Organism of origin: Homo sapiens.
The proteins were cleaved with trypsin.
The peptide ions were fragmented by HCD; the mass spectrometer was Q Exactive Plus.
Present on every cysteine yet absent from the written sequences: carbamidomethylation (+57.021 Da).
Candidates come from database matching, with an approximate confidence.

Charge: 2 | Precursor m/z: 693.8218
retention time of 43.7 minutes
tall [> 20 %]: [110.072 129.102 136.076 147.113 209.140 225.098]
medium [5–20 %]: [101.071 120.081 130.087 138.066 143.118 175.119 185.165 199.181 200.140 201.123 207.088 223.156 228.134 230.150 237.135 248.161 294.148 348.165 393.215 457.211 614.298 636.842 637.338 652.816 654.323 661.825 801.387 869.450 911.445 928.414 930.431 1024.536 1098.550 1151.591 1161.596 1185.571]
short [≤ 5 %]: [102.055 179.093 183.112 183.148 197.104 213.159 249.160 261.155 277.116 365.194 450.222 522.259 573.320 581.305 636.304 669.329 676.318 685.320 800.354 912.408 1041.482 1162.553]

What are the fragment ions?
Q immonium = 101.071; E immonium = 102.055; H immonium = 110.072; F immonium = 120.081; y(1)-H2O = 129.102; y(1)-NH3 = 130.087; Y immonium = 136.076; y(1) = 147.113; internal-SL-H2O = 183.112; a(2) = 197.104; internal-SL = 201.123; b(2)-H2O = 207.088; b(2) = 225.098; y(2)-CH4SO = 230.150; internal-FE = 277.116; y(2) = 294.148; y(3)-CH4SO = 393.215; y(3) = 457.211; y(4)-CH4SO = 522.259; b(6)-H2O = 636.304; b(6) = 654.323; parent-CH4SO++ = 661.825; y(5)-CH4SO = 669.329; b(7) = 801.387; b(8) = 930.431; y(9)-CH4SO = 1098.550; y(9) = 1162.553

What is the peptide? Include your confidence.
HSTQSLFEYM[+15.9949]K
Match confidence: 0.99

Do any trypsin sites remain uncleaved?
No missed sites.

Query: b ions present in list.
b2, b6, b7 and b8.

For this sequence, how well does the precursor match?
The theoretical value, m/z 693.8216, yields a relative error of +0.4 ppm.